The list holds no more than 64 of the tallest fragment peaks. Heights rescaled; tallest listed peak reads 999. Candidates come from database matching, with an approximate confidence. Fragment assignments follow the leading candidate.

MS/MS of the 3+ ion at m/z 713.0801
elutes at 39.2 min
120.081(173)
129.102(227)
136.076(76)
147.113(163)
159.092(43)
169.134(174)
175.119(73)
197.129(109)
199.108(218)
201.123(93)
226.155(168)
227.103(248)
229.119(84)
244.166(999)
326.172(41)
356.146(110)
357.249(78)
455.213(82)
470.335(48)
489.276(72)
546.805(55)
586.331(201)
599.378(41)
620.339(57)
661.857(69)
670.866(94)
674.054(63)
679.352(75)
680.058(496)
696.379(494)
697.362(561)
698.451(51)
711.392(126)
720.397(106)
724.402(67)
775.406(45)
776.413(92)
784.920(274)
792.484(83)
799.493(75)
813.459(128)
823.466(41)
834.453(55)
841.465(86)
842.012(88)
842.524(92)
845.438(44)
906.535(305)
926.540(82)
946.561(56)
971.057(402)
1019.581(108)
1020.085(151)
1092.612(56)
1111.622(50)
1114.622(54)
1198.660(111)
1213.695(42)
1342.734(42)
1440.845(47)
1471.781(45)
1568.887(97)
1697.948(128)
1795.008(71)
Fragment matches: 147.113 y(1); 244.166 y(2); 357.249 y(3); 470.335 y(4); 599.378 y(5); 698.451 y(6); 799.493 y(7); 946.561 y(8); 792.484 y(14)^2; 842.012 y(15)^2; 906.535 y(16)^2; 971.057 y(17)^2; 1019.581 y(18)^2; 680.058 y(18)^3; 197.129 b(2); 326.172 b(3); 455.213 b(4); 823.466 b(7); 489.276 b(9)^2; 720.397 b(13)^2; 834.453 b(15)^2; 129.102 y(1)-18; 226.155 y(2)-18; 711.392 b(13)-18^2; 169.134 a(2); 199.108 int. PE-28; 201.123 int. TV; 227.103 int. PE; 229.119 int. EV; 356.146 int. PEE; 724.402 int. PEEVLR; 120.081 imm. F; 1020.085 y(18)^2 13C
Suggested sequence: VPEEVLRPGTLFTVELLPK (confidence 0.99)
Elemental formula: C100H165N23O28
Monoisotopic mass: 2136.2194 Da
Explained intensity: 61%
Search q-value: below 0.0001
Protein match: 3'-5' exoribonuclease HELZ2 (HELZ2, Q9BYK8)
Organism: Homo sapiens
Measured neutral mass: 2136.218 Da

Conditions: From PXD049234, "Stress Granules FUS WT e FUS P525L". Sample: Homo sapiens. Conditions of this sample: material: stress granule immunoprecipitate; genotype: FUS P525L; treatment: anti-GFP pull-down (GFP-G3BP1); stress: sodium arsenite 0.5 mM. Digestion was done with trypsin. Fragment spectra were generated by HCD and measured on Orbitrap Exploris 480.